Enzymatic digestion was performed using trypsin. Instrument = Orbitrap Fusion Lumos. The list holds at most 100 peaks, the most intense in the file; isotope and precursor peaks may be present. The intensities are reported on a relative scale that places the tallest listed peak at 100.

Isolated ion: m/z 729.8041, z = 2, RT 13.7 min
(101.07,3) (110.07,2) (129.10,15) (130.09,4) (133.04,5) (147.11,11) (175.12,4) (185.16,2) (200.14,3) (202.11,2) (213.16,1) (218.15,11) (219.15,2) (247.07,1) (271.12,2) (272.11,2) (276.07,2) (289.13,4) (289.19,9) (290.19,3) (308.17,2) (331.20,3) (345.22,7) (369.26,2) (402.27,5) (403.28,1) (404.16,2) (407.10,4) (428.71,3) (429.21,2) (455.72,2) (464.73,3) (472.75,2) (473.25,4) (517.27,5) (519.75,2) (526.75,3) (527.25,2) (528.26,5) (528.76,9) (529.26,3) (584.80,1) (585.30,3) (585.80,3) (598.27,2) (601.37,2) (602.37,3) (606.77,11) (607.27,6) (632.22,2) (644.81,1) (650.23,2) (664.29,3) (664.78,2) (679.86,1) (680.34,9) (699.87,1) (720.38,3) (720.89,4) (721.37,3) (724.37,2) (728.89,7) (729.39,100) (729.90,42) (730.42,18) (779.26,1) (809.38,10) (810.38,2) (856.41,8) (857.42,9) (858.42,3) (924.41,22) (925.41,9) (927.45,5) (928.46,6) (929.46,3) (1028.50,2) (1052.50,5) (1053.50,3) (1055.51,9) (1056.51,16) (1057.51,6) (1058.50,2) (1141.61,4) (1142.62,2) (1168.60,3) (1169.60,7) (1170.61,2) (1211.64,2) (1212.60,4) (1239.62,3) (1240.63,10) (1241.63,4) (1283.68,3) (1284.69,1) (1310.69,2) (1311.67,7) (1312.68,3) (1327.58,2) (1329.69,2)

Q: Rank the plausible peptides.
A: MDC[Carbamidomethyl]KDEYGDVAR
Reliability: near certain

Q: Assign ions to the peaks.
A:
175.12 y1
345.22 y3
517.27 y5
680.34 y6
809.38 y7
924.41 y8
1052.50 y9
526.75 y9++
606.77 y10++
664.29 y11++
247.07 b2
407.10 b3
650.23 b5
779.26 b6
632.22 b5-H2O
133.04 C(cam) immonium
527.25 y9++ isotope
607.27 y10++ isotope
664.78 y11++ isotope
810.38 y7 isotope
925.41 y8 isotope
1053.50 y9 isotope
Probable co-eluting peptide: VLREENDAQLAAK/2 at m/z 728.89, with y1 147.11, b2 213.16, y2 218.15, y3 289.19, b3 369.26, y4 402.27, y6 601.37, b7 856.41, b8 927.45, b9 1055.51, b10 1168.60, b11 1239.62